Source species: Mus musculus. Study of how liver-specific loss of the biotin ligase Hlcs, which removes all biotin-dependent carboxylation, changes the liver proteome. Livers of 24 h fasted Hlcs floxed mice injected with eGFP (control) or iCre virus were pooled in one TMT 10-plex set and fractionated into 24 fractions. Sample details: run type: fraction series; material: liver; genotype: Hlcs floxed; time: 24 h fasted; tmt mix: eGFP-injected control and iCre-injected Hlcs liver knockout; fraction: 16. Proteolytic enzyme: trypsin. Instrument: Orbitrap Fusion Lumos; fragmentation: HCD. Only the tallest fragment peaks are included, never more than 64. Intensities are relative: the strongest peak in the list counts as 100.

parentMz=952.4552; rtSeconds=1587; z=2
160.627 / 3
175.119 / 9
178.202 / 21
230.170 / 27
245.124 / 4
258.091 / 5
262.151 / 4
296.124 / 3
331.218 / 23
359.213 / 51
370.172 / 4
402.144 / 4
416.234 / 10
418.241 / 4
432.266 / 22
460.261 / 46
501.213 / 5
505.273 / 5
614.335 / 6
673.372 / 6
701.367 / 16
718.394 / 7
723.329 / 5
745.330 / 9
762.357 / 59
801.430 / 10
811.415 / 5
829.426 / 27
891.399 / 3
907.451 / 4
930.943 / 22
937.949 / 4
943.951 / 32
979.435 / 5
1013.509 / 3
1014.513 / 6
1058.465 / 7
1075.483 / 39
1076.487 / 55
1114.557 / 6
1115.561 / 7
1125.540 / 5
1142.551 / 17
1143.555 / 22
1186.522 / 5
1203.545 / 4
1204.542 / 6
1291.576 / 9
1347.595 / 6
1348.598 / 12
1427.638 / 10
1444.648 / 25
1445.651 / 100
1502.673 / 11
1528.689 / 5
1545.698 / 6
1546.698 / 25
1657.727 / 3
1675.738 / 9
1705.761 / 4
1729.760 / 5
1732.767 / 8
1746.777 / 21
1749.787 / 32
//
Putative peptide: (tmt)-ETPGSQPSEPC(cam)SGVSR
Match probability: 0.99
PTMs: a TMT 6/10/11-plex tag on the N-terminus and carbamidomethylation on C11
Molecular formula: C74[13C]4H127N22[15N]O30S
Calculated monoisotopic mass: 1902.8944 Da
Backbone bonds with an ion: 12 of 15
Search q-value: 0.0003
Protein match: Microtubule-associated protein 4 (Map4, P27546)
Protein positions: 626-641
Species: Mus musculus
Interpreted peaks:
175.119: y1
230.170: cleaved tag
245.124: y2-NH3
258.091: internal PC(cam)
262.151: y2
331.218: a1
359.213: b1
370.172: internal PGSQ
402.144: internal PC(cam)SG
418.241: y4
432.266: a2
460.261: b2
501.213: internal PC(cam)SGV
505.273: y5
614.335: b4
673.372: a5
701.367: b5
745.330: y7-NH3
762.357: y7
801.430: a6
811.415: b6-H2O
829.426: b6
891.399: y8
1013.509: b8
1058.465: y10-NH3
1075.483: y10
1114.557: a9
1115.561: a9 M+1
1142.551: b9
1143.555: b9 M+1
1186.522: y11-NH3
1203.545: y11
1347.595: y13
1444.648: y14
1545.698: y15